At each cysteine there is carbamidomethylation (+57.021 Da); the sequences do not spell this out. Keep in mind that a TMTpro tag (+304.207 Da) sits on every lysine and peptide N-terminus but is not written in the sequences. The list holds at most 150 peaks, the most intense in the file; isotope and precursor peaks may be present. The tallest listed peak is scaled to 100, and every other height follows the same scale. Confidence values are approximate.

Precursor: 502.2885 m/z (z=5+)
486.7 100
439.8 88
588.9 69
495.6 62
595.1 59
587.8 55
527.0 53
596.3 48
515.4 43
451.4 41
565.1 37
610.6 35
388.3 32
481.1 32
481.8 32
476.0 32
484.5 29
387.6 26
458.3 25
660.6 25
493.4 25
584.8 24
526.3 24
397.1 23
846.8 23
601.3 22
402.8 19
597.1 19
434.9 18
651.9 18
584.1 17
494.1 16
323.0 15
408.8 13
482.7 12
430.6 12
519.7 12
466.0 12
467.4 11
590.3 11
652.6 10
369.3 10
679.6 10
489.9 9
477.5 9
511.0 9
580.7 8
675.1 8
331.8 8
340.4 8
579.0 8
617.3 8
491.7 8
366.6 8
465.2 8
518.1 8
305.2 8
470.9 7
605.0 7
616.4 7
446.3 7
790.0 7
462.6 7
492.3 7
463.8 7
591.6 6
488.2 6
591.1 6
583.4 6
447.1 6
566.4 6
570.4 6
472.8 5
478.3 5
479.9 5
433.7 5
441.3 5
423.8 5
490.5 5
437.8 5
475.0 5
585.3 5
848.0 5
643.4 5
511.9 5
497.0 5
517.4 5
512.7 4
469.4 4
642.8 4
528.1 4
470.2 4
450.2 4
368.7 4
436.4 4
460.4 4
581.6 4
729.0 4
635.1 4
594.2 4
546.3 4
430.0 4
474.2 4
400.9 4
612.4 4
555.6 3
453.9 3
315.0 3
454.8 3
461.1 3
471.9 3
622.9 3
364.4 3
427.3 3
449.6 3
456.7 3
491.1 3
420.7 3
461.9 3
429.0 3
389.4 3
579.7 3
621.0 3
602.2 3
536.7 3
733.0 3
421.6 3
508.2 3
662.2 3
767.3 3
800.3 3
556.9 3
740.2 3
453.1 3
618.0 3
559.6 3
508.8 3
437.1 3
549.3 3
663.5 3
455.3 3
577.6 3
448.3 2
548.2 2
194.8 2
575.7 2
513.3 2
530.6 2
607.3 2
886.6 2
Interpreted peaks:
| m/z | ion |
|---|---|
| 451.4 | y1 |
| 679.6 | y3 |
| 340.4 | y3++ |
| 660.6 | y8++ |
| 486.7 | y9+++ |
| 369.3 | b1++ |
| 526.3 | b4++ |
| 595.1 | b5++ |
| 439.8 | b6+++ |
| 846.8 | b9++ |
| 610.6 | b10+++ |
| 565.1 | y2 or b9+++ |
Proposed peptide: KPGCHQYVIHNNK
Certainty: 98%
Other possibilities: none found
Formula: C93[13C]21H182N26[15N]6O28S; Monoisotopic mass: 2506.4049 Da; Mass error: +0.5 ppm; Cleavages seen: 7 of 12; Precursor neutral mass: 2506.406 Da

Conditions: The sample was prepared from Mus musculus. Sample details: material: retina; mixed conditions: nine mouse strains at 4, 12 and 18 months, both sexes, plus pooled carrier channel. Proteolysis: trypsin. Instrument = Orbitrap Eclipse; fragmentation = CID. Fragments were measured at unit resolution, so match them within 0.5 m/z.